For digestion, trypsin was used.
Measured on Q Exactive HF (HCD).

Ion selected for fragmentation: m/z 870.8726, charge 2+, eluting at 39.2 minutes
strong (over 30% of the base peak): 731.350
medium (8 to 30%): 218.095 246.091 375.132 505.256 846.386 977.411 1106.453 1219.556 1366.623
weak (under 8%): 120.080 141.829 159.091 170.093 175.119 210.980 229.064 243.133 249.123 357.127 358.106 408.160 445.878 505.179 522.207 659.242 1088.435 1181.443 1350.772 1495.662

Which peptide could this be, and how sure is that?
NMEFLEMDPEMAQR
Match confidence: 0.99
Close rivals: none close

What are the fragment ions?
| m/z | ion |
|---|---|
| 120.080 | imm(F) |
| 175.119 | y1 |
| 218.095 | a2 |
| 229.064 | b2-NH3 |
| 243.133 | internal LE |
| 246.091 | b2 |
| 357.127 | b3-H2O |
| 358.106 | b3-NH3 |
| 375.132 | b3 |
| 408.160 | internal MEF |
| 505.179 | b4-NH3 |
| 505.256 | y4 |
| 522.207 | b4 |
| 731.350 | y6 |
| 846.386 | y7 |
| 977.411 | y8 |
| 1088.435 | y9-H2O |
| 1106.453 | y9 |
| 1219.556 | y10 |
| 1366.623 | y11 |
| 1495.662 | y12 |

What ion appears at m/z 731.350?
mz=731.350; ion=y6; description=the last 6 residues (PEMAQR), charge 1+

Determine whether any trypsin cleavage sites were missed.
The peptide contains none.

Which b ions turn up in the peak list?
b2, b3 and b4.

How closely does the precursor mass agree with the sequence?
With a calculated m/z of 870.8731, the error comes to -0.6 ppm.